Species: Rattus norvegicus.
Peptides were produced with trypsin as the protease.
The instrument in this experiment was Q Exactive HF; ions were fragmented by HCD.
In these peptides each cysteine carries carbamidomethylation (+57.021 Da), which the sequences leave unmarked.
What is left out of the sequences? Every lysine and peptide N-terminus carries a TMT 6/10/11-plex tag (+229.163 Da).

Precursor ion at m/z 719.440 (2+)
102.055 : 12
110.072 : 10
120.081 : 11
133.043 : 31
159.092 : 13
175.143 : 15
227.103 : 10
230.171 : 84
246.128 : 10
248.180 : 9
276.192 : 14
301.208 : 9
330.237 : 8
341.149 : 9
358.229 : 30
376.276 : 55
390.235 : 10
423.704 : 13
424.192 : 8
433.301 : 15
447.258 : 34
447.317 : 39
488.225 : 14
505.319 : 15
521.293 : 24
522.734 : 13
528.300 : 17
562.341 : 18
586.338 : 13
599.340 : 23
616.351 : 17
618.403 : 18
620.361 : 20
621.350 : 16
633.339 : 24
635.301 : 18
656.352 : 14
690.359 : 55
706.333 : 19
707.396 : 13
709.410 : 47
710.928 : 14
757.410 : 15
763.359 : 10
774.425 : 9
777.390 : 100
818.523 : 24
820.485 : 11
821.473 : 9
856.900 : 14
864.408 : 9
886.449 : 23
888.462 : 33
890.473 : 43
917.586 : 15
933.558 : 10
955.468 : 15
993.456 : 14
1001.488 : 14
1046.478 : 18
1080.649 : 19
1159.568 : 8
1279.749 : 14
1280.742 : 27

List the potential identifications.
  QYVSIIEK - near certain, 99%

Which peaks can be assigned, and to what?
whole tag = 230.171, y1 = 376.276, b1 = 358.229, b2 = 521.293, y5 = 818.523, b3 = 620.361, y7 = 1080.649, y3 = 618.403, y2 = 505.319, y6 = 917.586, precursor-NH3(2+) = 710.928, b4 = 707.396, immonium E = 102.055, b5 = 820.485, b6 = 933.558, a1 = 330.237

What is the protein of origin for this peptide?
Lanosterol 14-alpha demethylase (Cyp51a1, Q64654), residues 170 to 177.

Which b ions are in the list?
b1, b2, b3, b4, b5 and b6.

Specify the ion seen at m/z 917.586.
Peak m/z 917.586 -> y6: the last 6 residues (VSIIEK), charge 1+.